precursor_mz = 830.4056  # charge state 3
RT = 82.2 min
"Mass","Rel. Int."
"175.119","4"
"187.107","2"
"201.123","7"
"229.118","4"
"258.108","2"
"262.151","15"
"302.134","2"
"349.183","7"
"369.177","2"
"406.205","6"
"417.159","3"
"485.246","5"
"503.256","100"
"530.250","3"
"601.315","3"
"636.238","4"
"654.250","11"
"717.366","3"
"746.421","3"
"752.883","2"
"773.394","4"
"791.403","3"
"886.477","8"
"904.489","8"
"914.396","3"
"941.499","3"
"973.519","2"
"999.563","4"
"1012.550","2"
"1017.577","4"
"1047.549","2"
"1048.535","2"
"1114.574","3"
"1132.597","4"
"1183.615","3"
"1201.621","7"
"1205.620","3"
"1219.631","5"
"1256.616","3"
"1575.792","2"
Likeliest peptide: EVGTPHGIILDSVDAAFIC(triox)PGSSR (90%)
Chemical formula: C106H169N29O38S; Intensity explained: 89%; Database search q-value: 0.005; Protein match: Hemopexin (HPX, P02790); Protein positions: 348-371; Species: Homo sapiens; Residues whose order the peaks leave open: E1-V2, G3-I8, V13-D14, F17-I18
Identified fragments:
y1 175.119
internal SV 187.107
a2 201.123
b2 229.118
internal DAA 258.108
y2 262.151
internal DSV 302.134
y3 349.183
b4-H2O 369.177
y4 406.205
internal DSVD 417.159
y5-H2O 485.246
y5 503.256
b12-H2O²⁺ 601.315
y6-H2O 636.238
y6 654.250
b14²⁺ 717.366
b15²⁺ 752.883
b8-H2O 773.394
b8 791.403
b9-H2O 886.477
b9 904.489
y8 914.396
b10-H2O 999.563
b10 1017.577
b11 1132.597
b12-H2O 1201.621
b12 1219.631
b16 1575.792

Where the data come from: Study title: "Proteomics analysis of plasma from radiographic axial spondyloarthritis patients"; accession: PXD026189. The analysed material came from Homo sapiens. Experimental condition: material: depleted plasma; time: baseline; treatment: none (pre-treatment); clinical group: axial spondyloarthritis, non-responder. Proteolysis was carried out with trypsin. Which instrument? Q Exactive HF.